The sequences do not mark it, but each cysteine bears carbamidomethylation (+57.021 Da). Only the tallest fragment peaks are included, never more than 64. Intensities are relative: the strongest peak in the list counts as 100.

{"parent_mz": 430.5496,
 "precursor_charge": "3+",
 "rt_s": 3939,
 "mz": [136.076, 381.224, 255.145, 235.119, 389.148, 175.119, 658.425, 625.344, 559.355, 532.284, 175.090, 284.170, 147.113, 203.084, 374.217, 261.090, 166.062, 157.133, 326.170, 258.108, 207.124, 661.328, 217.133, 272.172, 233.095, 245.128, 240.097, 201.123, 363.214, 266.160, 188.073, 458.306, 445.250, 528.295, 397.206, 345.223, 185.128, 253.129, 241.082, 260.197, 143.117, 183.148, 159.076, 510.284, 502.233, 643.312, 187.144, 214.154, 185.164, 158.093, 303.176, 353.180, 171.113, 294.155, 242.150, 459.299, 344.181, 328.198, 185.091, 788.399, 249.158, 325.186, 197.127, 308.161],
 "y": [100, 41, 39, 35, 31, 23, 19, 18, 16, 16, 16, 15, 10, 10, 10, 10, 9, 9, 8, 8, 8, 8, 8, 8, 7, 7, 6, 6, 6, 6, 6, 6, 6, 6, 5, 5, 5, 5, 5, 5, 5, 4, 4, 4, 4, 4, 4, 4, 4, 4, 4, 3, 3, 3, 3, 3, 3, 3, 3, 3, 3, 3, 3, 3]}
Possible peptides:
  MEQLYPFPHK: 0.99
Mods: none; Molecular formula: C61H88N14O15S; Theoretical neutral mass: 1288.6274 Da; Bond coverage: 8 of 9; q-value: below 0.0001; Neutral mass: 1288.627 Da
Fragment annotation: immonium Y at 136.076 | y(1) at 147.113 | a(2) at 233.095 | b(2) at 261.090 | y(2)-H2O at 266.160 | y(2) at 284.170 | y(3)-H2O at 363.214 | y(3) at 381.224 | b(3) at 389.148 | b(4) at 502.233 | y(4)-H2O at 510.284 | y(4) at 528.295 | y(5) at 625.344

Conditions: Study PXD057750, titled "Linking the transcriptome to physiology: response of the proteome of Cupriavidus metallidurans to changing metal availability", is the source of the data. Material from Cupriavidus metallidurans CH34 was analysed. The sample: medium: Tris-buffered mineral salt medium with sodium gluconate. The digest was prepared with trypsin. MS2 spectra: HCD, acquired on Orbitrap Exploris 480.